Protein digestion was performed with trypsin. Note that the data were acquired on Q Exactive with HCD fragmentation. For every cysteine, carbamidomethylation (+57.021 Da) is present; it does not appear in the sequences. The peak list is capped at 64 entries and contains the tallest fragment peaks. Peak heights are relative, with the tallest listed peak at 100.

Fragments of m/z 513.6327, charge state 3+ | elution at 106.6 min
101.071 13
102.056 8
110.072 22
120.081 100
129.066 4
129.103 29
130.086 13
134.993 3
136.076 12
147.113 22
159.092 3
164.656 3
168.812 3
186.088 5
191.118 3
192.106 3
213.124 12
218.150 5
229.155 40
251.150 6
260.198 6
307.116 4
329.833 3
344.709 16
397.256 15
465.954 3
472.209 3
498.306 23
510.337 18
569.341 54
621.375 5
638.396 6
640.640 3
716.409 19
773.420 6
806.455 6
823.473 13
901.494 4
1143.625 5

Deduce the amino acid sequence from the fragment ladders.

Neutral precursor mass: 1537.876 Da, from m/z 513.6327 at charge 3+.

The y series goes from the C-terminus, and its starting value is water plus a proton (19.018):
y1 147.113: +128.095 = K
y2 260.198: +113.085 = L/I
y3 397.256: +137.058 = H
y4 510.337: +113.081 = L/I
y5 638.396: +128.059 = Q
y7 823.473: +185.077 = a gap (could be A + N, or G + Q, in either order)
What is left from the last y ion to MH+: 715.41 = a gap, not read here

Reading the b ions from the N-terminus, with a proton (1.007) as the start:
b 498.306: +497.299 = a gap, not read here
b 569.341: +71.035 = A
b 716.409: +147.068 = F
b 773.420: +57.011 = G
b 901.494: +128.074 = Q

Together the steps give [497.299]AFGQQLHLK, with each open stretch written as its mass. Each L may be isoleucine.

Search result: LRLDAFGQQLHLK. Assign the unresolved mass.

The gap of 497.299 is LRLD, calculated 497.296.
Total: 1537.873 Da calculated, 1537.876 Da from the precursor.

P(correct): 0.99
Peaks accounted for: 120.081: imm. F, 569.341: b5, 129.103: y1-H2O, 498.306: b4, 110.072: imm. H, 147.113: y1, 716.409: b6, 510.337: y4, 397.256: y3, 823.473: y7, 130.086: y1-NH3, 101.071: imm. Q, 806.455: y7-NH3, 638.396: y5, 773.420: b7, 260.198: y2, 251.150: int(LH), 621.375: y5-NH3, 186.088: int(GQ), 901.494: b8